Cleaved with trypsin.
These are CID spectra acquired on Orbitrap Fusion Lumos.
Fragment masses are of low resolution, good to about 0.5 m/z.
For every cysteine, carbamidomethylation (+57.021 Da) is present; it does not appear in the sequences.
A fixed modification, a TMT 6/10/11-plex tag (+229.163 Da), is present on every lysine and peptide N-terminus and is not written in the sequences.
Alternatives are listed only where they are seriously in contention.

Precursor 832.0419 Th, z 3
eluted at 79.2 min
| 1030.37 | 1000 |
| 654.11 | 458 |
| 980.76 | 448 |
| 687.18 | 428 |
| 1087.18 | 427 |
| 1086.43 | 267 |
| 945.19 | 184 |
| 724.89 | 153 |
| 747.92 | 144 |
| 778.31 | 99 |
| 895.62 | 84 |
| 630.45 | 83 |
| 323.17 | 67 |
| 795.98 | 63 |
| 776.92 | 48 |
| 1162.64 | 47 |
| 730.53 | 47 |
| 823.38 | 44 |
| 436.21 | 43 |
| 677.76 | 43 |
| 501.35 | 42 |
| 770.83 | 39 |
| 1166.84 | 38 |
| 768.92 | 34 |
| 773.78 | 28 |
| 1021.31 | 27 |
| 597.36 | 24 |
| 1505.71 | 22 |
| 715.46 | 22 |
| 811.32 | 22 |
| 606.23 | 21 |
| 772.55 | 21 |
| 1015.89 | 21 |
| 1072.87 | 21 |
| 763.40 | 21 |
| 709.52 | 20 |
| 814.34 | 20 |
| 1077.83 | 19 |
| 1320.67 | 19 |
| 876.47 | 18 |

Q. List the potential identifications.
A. FWGFHDCTHQEDVAVICSG, probability 0.99

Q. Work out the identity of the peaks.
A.
1030.37  b15^2
654.11  b14^3
980.76  b14^2
687.18  b15^3
1086.43  b16^2
945.19  b13^2
724.89  b16^3
778.31  b17^3
895.62  b12^2
630.45  b13^3
323.17  y3
795.98  y14^2
436.21  y4
1166.84  b17^2
606.23  y6
709.52  b9^2

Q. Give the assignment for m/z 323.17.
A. The m/z 323.17 peak is y3, meaning the last 3 residues (CSG), charge 1+.